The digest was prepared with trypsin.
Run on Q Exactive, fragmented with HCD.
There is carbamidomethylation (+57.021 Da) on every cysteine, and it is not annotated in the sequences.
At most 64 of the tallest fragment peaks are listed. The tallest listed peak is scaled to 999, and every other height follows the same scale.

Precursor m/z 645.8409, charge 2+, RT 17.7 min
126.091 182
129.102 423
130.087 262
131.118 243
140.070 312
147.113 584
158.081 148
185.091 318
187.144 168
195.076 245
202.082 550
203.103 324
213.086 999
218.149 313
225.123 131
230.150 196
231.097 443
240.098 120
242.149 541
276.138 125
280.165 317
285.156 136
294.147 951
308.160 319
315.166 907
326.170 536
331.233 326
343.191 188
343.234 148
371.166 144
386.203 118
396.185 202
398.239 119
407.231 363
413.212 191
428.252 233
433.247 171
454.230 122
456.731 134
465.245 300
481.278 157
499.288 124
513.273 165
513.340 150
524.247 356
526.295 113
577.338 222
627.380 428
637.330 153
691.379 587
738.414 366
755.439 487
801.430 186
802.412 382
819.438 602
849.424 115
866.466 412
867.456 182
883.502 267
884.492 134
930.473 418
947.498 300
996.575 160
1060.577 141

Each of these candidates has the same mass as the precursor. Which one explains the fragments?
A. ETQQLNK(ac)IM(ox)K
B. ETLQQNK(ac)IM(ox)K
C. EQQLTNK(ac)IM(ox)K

ETLQQNK(ac)IM(ox)K (B). For the b and y ions, the match counts are 7 for A, 9 for B and 5 for C.

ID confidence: highly likely, 90%
Fragment assignments:
mz,ion
126.091,K(ac)-NH3 immonium
129.102,y1-H2O
130.087,y1-NH3
147.113,y1
203.103,a2
213.086,b2-H2O
230.150,y2-CH4SO
231.097,b2
276.138,y2-H2O
294.147,y2
326.170,b3-H2O
343.234,y3-CH4SO
371.166,internal QQN
398.239,internal NK(ac)I
407.231,y3
413.212,internal QNK(ac)
454.230,b4-H2O
513.340,y4-CH4SO
526.295,internal QNK(ac)I
577.338,y4
627.380,y5-CH4SO
637.330,prec-NH3++
691.379,y5
755.439,y6-CH4SO
802.412,y6-NH3
819.438,y6
883.502,y7-CH4SO
930.473,y7-NH3
947.498,y7
996.575,y8-CH4SO
1060.577,y8